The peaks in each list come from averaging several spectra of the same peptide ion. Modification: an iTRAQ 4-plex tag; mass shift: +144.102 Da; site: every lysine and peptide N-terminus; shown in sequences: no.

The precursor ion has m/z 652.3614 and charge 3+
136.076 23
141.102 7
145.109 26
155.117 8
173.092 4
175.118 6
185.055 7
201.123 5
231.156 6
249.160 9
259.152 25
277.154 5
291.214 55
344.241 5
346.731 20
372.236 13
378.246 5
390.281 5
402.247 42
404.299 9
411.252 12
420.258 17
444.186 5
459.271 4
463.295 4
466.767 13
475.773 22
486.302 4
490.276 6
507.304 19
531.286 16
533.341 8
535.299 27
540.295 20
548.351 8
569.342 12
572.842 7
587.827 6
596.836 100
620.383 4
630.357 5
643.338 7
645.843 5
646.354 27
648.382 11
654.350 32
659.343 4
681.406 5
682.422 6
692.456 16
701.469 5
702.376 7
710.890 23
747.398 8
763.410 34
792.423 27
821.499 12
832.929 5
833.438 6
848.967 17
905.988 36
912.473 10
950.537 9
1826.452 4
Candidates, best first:
  NIYLDIEEEKEK, probability 0.99
Modified residues: only the fixed ones | Calculated monoisotopic mass: 1954.0624 Da | Residues the ladder does not order: none
Annotation:
136.076 23 Imm-Y
141.102 7 ?
145.109 26 cleaved tag
155.117 8 ?
173.092 4 ?
175.118 6 ?
185.055 7 ?
201.123 5 ?
231.156 6 a1
249.160 9 int. IY-CO
259.152 25 b1
277.154 5 int. IY
291.214 55 y1
344.241 5 a2
346.731 20 y3^2
372.236 13 b2
378.246 5 ?
390.281 5 ?
402.247 42 y2-H2O
404.299 9 ?
411.252 12 y4^2
420.258 17 y2
444.186 5 ?
459.271 4 ?
463.295 4 ?
466.767 13 y5-H2O^2
475.773 22 y5^2
486.302 4 ?
490.276 6 ?
507.304 19 a3
531.286 16 y6-H2O^2
533.341 8 ?
535.299 27 b3
540.295 20 y6^2
548.351 8 ?
569.342 12 ?
572.842 7 ?
587.827 6 y7-H2O^2
596.836 100 y7^2
620.383 4 a4
630.357 5 ?
643.338 7 ?
645.843 5 ?
646.354 27 parent-H2O^3
648.382 11 b4
654.350 32 y8^2
659.343 4 ?
681.406 5 ?
682.422 6 ?
692.456 16 y3
701.469 5 ?
702.376 7 y9-NH3^2
710.890 23 y9^2
747.398 8 ?
763.410 34 b5
792.423 27 y10^2
821.499 12 y4
832.929 5 b11^2
833.438 6 b11^2 iso1
848.967 17 y11^2
905.988 36 ?
912.473 10 ?
950.537 9 y5
1826.452 4 ?

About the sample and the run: The sample is from Plasmodium falciparum. Precursor fragmentation: HCD.